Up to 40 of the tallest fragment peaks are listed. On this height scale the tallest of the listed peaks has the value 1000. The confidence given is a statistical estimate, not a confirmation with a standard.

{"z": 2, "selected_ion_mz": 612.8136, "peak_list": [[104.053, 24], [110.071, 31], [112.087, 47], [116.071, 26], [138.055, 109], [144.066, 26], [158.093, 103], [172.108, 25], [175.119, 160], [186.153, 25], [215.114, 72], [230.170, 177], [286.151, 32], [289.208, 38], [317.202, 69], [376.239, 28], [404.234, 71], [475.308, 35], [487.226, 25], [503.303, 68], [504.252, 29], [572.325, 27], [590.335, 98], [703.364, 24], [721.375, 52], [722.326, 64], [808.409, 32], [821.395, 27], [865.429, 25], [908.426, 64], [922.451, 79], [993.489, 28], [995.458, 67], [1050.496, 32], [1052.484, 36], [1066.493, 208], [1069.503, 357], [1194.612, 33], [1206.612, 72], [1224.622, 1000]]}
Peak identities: 175.119 [y1]; 504.252 [y6]; 722.326 [y8]; 821.395 [y9]; 908.426 [y10]; 317.202 [b1]; 404.234 [b2]; 503.303 [b3]; 590.335 [b4]; 721.375 [b5]; 808.409 [b6]; 865.429 [b7]; 922.451 [b8]; 993.489 [b9]; 158.093 [y1-NH3]; 215.114 [y2-NH3]; 286.151 [y3-NH3]; 487.226 [y6-NH3]; 572.325 [b4-H2O]; 703.364 [b5-H2O]; 289.208 [a1]; 376.239 [a2]; 475.308 [a3]; 1224.622 [precursor]; 104.053 [immonium M]; 112.087 [immonium R-NH3]; 230.170 [tag ion]
Leading candidate: (tmt)-SSVSMSGGAGR (confident)
Precursor mass error: -0.4 ppm | Intensity explained: 70% | Backbone bonds with an ion: 10 of 10 | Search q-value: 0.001 | Source protein: Keratin, type II cytoskeletal 4 (KRT4, P19013) | Position in protein: 31-41 | Taxon: Homo sapiens | Precursor neutral mass: 1223.613 Da | Termini: one end was not made by the enzyme | Order not fixed by the main ion series: none

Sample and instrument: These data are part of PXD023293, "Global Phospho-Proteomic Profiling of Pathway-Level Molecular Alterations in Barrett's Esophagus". The sample derives from Homo sapiens. Sample conditions: material: esophageal biopsy; multiplexed: Barrett's esophagus, paired adjacent normal and non-Barrett's control biopsies. The digestion used trypsin. These spectra were measured on Q Exactive HF-X. The software merged each recognised isotope cluster into one peak at charge 1.